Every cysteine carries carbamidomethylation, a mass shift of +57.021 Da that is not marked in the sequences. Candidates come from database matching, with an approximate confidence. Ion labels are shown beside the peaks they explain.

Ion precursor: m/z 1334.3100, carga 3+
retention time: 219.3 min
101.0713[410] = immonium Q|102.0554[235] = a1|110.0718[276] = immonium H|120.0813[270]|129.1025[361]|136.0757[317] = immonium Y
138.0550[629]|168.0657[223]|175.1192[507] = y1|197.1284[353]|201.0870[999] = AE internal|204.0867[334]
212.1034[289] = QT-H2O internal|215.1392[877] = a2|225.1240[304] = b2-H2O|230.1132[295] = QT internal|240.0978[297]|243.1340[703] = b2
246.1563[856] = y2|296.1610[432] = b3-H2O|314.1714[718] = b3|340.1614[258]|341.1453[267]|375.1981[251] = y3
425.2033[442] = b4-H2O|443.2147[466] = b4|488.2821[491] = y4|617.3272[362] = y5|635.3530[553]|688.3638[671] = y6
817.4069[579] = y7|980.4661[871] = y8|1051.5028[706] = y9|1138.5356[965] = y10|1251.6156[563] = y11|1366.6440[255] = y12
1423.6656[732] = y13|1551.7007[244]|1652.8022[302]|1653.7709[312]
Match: ELAELESALQEQHEVNASLQQTQGDLSAYEAELEAR picked at isotope +1 (strong, 85%)
Mods: none; Elemental formula: C168H267N47O66; Theoretical neutral mass: 3998.8981 Da; Explained intensity: 77%; Cleavages seen: 16 of 35; Source protein: Centriolin (CNTRL, Q7Z7A1); Residues: 676-711; Observed mass: 3999.908 Da (M+1 peak)

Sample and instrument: Source organism: Homo sapiens. Sample conditions: material: peripheral blood mononuclear cells; treatment: inflammatory stimulation; extract: nuclear proteins; method: Q Exactive LC-MS/MS. Digestion of the proteins employed trypsin. The data were collected using HCD fragmentation.